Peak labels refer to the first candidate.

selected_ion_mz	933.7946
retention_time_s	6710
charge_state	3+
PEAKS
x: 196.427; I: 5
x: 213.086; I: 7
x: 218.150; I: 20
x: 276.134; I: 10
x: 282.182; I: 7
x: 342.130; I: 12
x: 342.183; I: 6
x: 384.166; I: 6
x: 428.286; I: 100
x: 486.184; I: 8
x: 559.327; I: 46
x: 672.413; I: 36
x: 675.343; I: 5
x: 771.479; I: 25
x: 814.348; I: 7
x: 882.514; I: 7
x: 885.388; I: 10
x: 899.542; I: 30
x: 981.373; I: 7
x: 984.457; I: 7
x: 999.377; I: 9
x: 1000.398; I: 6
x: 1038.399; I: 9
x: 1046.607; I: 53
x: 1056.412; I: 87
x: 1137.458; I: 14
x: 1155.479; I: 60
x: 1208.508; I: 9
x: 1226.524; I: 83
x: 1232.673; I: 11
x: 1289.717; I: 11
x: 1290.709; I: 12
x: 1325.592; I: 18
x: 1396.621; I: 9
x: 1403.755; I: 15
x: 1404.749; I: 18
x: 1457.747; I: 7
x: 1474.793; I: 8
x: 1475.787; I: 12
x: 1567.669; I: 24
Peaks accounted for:
y2+: 218.150
y4+: 428.286
y5+: 559.327
y6+: 672.413
y7+: 771.479
y8+: 899.542
y9+: 1046.607
y10+: 1232.673
y11+: 1289.717
y12+: 1403.755
y13+: 1474.793
b2+: 213.086
b3+: 342.130
b10+: 999.377
b11+: 1056.412
b12+: 1155.479
b13+: 1226.524
b14+: 1325.592
b15+: 1396.621
b17+: 1567.669
y8-NH3+: 882.514
y13-NH3+: 1457.747
b10-H2O+: 981.373
b11-H2O+: 1038.399
b12-H2O+: 1137.458
b13-H2O+: 1208.508
internal FQ: 276.134
internal PIA: 282.182
internal IMP: 342.183
internal PSEGD: 486.184
y12+ isotope: 1404.749
y13+ isotope: 1475.787
Putative peptide: DPEPSEGDTAGVAVANGWFQVIMPIAK
Confidence: near certain
Elemental formula: C125H191N31O40S
Theoretical neutral mass: 2798.3585 Da
Precursor mass error: +1.2 ppm
Explained intensity: 93%
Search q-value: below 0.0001
Protein: Flavoprotein domain-containing protein (SMACR_07817, A0A8S8ZSH6)
Order taken from the database: D1-P2, P4-A10, P24-I25, A26-K27

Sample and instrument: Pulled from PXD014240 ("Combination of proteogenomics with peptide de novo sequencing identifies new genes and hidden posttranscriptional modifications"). Source species: Sordaria macrospora. The sample: strain: R19027 (wild type); genotype: wild type; genome: PRJNA391581; material: mycelium; time: 7 days; medium: BMM liquid medium; method: trypsin digestion, pH 8. Digestion enzyme: trypsin.